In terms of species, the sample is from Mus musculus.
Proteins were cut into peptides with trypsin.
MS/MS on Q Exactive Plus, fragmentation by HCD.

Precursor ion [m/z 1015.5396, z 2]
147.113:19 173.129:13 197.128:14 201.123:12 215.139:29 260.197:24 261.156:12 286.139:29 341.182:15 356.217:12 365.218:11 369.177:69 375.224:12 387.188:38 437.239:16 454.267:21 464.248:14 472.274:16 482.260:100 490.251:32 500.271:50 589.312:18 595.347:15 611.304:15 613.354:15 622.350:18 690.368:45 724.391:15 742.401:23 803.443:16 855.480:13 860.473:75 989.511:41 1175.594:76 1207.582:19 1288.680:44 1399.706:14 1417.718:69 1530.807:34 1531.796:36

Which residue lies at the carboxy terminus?
Lysine (K)

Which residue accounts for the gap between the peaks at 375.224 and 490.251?
Observed difference: 115.027. Matching residue: aspartate (D). Residue mass: 115.027.

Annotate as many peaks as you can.
b(5)-H2O (482.260), y(10) (1175.594), y(8) (860.473), b(4)-H2O (369.177), y(12) (1417.718), b(5) (500.271), y(6) (690.368), y(11) (1288.680), y(9) (989.511), b(4) (387.188), y(13) (1530.807), y(4) (490.251), b(3) (286.139), LT internal (215.139), y(2) (260.197), b(7) (742.401), y(1) (147.113), a(5) (472.274), y(7) (803.443), b(7)-H2O (724.391), b(6) (613.354), b(6)-H2O (595.347), LT-H2O internal (197.128), y(12)-H2O (1399.706), b(8) (855.480), TV-CO internal (173.129), y(3) (375.224), TV internal (201.123), LIE internal (356.217)

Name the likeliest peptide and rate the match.
N[Deamidated]GLTLIELWEGLTVDDIK - firm

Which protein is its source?
Succinyl-CoA:3-ketoacid coenzyme A transferase 1, mitochondrial (Oxct1, Q9D0K2), residues 482 to 499.

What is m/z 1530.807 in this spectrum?
Peak m/z 1530.807 -> y(13): the last 13 residues (IELWEGLTVDDIK), charge 1+.

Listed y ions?
y1, y2, y3, y4, y6, y7, y8, y9, y10, y11, y12 and y13.